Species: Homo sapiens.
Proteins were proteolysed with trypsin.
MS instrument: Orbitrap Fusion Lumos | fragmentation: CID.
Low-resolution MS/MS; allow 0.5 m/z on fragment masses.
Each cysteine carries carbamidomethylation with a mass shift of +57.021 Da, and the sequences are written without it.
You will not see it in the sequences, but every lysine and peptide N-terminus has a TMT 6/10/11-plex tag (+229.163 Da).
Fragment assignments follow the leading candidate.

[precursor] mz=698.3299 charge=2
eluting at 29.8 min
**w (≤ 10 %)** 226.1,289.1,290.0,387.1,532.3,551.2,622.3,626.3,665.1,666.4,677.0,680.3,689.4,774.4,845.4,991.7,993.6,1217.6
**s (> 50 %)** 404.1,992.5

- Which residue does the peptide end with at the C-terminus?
  Cysteine (C)

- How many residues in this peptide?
  A total of 11 residues.

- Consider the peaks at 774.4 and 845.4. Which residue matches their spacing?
  They sit 71.0 apart, and that matches alanine (A) (residue mass 71.0).

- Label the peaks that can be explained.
  y2-H2O+ = 289.1, y3-NH3+ = 387.1, y3+ = 404.1, b3+ = 532.3, y4+ = 551.2, y5+ = 622.3, precursor-H2O++ = 689.4, b6+ = 774.4, b7+ = 845.4, b8+ = 992.5, b8+ isotope = 993.6, b10+ = 1217.6

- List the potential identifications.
  SNTGGQAFPQC (99%)

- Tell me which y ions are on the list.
  y3, y4 and y5.

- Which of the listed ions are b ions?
  b3, b6, b7, b8 and b10.